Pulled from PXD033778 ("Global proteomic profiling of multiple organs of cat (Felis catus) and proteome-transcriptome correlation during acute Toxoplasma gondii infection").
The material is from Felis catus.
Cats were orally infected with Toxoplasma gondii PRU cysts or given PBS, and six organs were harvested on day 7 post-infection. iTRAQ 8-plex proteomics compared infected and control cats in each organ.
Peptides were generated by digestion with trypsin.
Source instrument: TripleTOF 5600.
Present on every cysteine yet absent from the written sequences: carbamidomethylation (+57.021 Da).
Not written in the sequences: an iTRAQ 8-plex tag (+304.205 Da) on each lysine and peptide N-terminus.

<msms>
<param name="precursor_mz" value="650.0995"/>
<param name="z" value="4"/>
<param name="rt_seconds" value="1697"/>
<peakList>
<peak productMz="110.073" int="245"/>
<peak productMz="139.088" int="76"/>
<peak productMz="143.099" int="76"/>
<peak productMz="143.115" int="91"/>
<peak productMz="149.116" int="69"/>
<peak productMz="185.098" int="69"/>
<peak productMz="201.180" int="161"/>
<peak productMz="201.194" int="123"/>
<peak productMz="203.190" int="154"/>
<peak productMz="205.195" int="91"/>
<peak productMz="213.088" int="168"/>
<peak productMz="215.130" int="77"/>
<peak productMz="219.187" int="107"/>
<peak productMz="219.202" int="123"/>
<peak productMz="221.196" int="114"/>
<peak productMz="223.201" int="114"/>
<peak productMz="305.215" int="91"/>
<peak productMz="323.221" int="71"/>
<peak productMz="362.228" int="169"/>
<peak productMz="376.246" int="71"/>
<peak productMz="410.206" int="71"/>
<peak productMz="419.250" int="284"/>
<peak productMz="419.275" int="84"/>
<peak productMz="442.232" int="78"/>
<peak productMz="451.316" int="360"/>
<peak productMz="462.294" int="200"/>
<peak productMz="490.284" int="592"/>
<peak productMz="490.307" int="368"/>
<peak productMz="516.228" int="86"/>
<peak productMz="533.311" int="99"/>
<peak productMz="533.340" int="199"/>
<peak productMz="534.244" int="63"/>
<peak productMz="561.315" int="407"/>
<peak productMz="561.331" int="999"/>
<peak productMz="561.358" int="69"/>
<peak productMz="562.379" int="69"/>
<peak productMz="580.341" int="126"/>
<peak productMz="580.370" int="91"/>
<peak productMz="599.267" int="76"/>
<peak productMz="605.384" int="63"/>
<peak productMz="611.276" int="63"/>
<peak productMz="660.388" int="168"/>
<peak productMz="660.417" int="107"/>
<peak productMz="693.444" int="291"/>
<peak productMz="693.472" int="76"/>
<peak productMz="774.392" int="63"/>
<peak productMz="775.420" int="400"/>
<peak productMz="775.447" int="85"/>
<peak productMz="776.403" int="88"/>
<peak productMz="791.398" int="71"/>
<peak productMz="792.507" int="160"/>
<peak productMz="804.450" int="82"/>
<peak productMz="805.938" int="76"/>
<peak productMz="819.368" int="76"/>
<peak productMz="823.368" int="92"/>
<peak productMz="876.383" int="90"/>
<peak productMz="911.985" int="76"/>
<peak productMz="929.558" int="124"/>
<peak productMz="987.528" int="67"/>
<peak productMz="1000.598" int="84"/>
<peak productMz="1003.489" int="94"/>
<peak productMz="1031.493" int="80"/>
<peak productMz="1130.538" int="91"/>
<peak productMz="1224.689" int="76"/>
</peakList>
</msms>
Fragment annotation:
immonium H 110.073
b1 362.228
b2 419.250
y1 451.316
a3 462.294
b3 490.284
b4 561.331
y2 580.370
int. PDSGLE 599.267
b5 660.388
y3 693.444
b6 775.420
y4 792.507
y12++ 805.938
y14++ 911.985
y5 929.558
y6 1000.598
y8 1224.689
Proposed peptide: GGAAVDPDSGLEHSAHVLEK
Probability: 99%
Modified residues: only the fixed ones | Formula: C98[13C]14H181N31[15N]2O37 | Theoretical neutral mass: 2596.3707 Da | Error: -0.7 ppm | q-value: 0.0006 | Protein's organism: Felis catus | Neutral mass: 2596.369 Da | Order taken from the database: P7-D8, S9-E12, H13-S14